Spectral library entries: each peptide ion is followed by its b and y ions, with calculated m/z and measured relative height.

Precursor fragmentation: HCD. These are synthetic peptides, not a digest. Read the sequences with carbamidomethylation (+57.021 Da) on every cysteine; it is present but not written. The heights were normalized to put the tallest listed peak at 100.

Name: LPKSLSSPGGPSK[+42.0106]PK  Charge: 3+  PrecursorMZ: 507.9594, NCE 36
147.113 5 y1
211.144 6 b2
244.166 43 y2
299.682 27 y5^2
328.192 5 y6^2
339.239 4 b3
357.213 3 b7^2
405.229 69 y8^2
414.271 14 y3
426.271 10 b4
448.745 2 y9^2
501.303 25 y4
511.287 1 b11^2
539.355 5 b5
598.356 47 y5
626.387 9 b6
655.377 41 y6
656.367 10 y13^2
704.893 4 y14^2
712.399 100 y7
713.419 51 b7
809.452 32 y8
896.484 4 y9
924.515 1 b10
983.516 3 y10
1183.632 5 y12

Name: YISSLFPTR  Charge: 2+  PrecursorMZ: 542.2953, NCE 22
277.155 32 b2
364.187 7 b3
373.219 13 y3
404.222 2 y7^2
451.219 3 b4
520.288 25 y4
564.303 4 b5
633.372 10 y5
711.371 2 b6
720.404 13 y6
807.436 100 y7
808.424 17 b7
920.520 3 y8

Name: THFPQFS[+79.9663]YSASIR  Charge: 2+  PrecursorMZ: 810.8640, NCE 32
175.119 8 y1
239.114 100 b2
288.203 2 y2
375.235 5 y3
386.182 95 b3
446.272 4 y4
533.304 5 y5
618.276 6 y10^2
691.811 7 y11^2
696.367 11 y6
863.366 4 y7
1235.546 23 y10
1382.614 5 y11

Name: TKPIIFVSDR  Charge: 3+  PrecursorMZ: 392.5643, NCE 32
175.119 55 y1
230.150 9 b2
238.627 2 y4^2
290.146 7 y2
377.178 100 y3
440.287 14 b4
476.246 77 y4
553.371 9 b5
623.315 63 y5
700.439 3 b6
736.399 4 y6

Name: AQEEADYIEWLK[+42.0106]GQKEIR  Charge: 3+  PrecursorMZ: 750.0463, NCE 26
175.119 2 y1
200.103 22 b2
288.203 2 y2
329.146 5 b3
450.767 2 y7^2
458.188 1 b4
600.348 5 y9^2
664.870 8 y10^2
721.412 8 y11^2
730.421 6 y6
802.943 14 y12^2
860.457 16 y13^2
895.975 28 y14^2
900.526 6 y7
960.497 30 y15^2
1013.610 4 y8
1025.018 100 y16^2
1199.690 4 y9
1328.732 4 y10

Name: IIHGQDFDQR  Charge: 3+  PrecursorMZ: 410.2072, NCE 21
175.119 5 y1
209.606 4 y3^2
227.175 2 b2
275.161 3 b5^2
283.140 13 y4^2
303.178 87 y2
332.674 34 b6^2
340.654 2 y5^2
364.234 8 b3
406.208 6 b7^2
418.204 100 y3
421.256 2 b4
463.722 12 b8^2
501.723 19 y8^2
549.314 7 b5
558.265 46 y9^2
565.273 26 y4
664.341 52 b6
680.300 14 y5
811.410 3 b7
865.380 7 y7

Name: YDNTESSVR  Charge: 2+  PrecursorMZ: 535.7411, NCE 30
175.119 12 y1
274.187 5 y2
279.098 56 b2
339.674 3 y6^2
361.219 13 y3
393.140 12 b3
448.251 54 y4
494.188 8 b4
577.294 58 y5
678.342 46 y6
792.385 100 y7
907.412 68 y8

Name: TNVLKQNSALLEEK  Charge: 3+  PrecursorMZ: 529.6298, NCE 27
147.113 7 y1
216.098 91 b2
276.155 19 y2
315.166 23 b3
316.187 7 y5^2
399.727 2 b7^2
405.198 15 y3
428.250 6 b4
443.243 5 b8^2
518.282 57 y4
580.320 44 y10^2
631.366 61 y5
636.862 83 y11^2
684.404 4 b6
686.396 100 y12^2
702.403 43 y6
743.417 29 y13^2
789.435 15 y7
798.447 5 b7
885.479 4 b8
903.478 14 y8
956.516 6 b9
1031.537 19 y9
1159.632 5 y10

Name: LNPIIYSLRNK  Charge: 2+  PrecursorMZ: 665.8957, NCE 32
147.113 9 y1
228.134 31 b2
261.156 3 y2
325.187 14 b3
417.257 3 y3
438.271 9 b4
447.264 7 y7^2
503.806 4 y8^2
530.341 4 y4
551.355 3 b5
552.332 100 y9^2
609.354 8 y10^2
617.373 19 y5
780.436 50 y6
893.520 55 y7
1006.604 10 y8
1070.636 1 b9
1103.657 34 y9

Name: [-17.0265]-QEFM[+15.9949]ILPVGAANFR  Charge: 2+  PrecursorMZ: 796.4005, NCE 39
175.119 9 y1
241.082 2 b2
322.187 5 y2
388.150 72 b3
436.230 2 y3
507.267 4 y4
535.186 59 b4
578.305 2 y5
635.326 15 y6
648.270 1 b5
734.394 4 y7
831.447 100 y8
944.531 20 y9
1057.615 7 y10